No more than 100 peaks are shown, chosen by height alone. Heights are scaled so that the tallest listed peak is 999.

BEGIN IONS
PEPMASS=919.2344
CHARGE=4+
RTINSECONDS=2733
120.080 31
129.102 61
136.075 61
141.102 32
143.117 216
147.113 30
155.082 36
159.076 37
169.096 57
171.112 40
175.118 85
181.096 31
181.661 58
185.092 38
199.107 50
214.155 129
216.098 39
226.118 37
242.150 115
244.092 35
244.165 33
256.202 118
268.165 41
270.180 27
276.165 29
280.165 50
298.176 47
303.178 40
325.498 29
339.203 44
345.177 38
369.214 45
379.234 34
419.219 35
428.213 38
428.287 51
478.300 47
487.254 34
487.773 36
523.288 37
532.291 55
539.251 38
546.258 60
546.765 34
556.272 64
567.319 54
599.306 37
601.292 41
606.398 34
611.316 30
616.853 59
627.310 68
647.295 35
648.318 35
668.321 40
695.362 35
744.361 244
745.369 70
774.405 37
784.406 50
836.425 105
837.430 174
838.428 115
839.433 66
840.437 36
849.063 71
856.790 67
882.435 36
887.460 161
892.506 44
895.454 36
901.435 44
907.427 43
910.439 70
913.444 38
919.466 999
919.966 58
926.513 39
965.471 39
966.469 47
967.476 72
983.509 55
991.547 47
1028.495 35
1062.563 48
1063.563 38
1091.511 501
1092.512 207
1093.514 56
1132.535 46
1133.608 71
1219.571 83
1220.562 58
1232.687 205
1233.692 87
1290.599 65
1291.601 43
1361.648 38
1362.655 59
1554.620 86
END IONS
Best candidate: (cam)-LAADGAAKPPLAVPTVAPGLATTTAAAQPSYPSQEQR
Chance of being right: 0.40
Matched peaks: {"1091.511": "y(9)", "744.361": "y(6)", "143.117": "a(1)", "1092.512": "y(9) iso1", "1232.687": "b(13)", "214.155": "a(2)", "242.150": "b(2)", "1233.692": "b(13) iso1", "175.118": "y(1)", "1219.571": "y(10)", "745.369": "y(6) iso1", "627.310": "b(7)", "1290.599": "y(11)", "556.272": "b(6)", "136.075": "Imm-Y", "546.258": "y(9)^2", "1362.655": "y(12) iso1", "616.853": "b(13)^2", "169.096": "int. AP", "1093.514": "y(9) iso2", "567.319": "b(12)^2", "280.165": "int. VPT-18", "199.107": "int. PT", "298.176": "int. VPT", "478.300": "int. PPLAV", "369.214": "int. AVPT", "339.203": "int. APGL", "907.427": "y(7)", "1291.601": "y(11) iso1", "268.165": "int. AVP", "303.178": "y(2)", "171.112": "b(1)", "216.098": "int. SQ", "345.177": "int. TTAA", "185.092": "int. PS", "1361.648": "y(12)", "428.213": "b(4)", "523.288": "b(11)-17^2", "226.118": "int. QP", "155.082": "int. PG", "244.092": "int. ADG", "546.765": "y(9)^2 iso1", "379.234": "int. PPLA", "141.102": "int. AP-28", "181.096": "int. PT-18"}

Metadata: Source species: Mus musculus. Sample details: material: keratinocytes; genotype: Cre-inducible TurboID-MAP3K1 transgenic. Digested with trypsin. Acquisition details: instrument Orbitrap Eclipse, fragmentation HCD.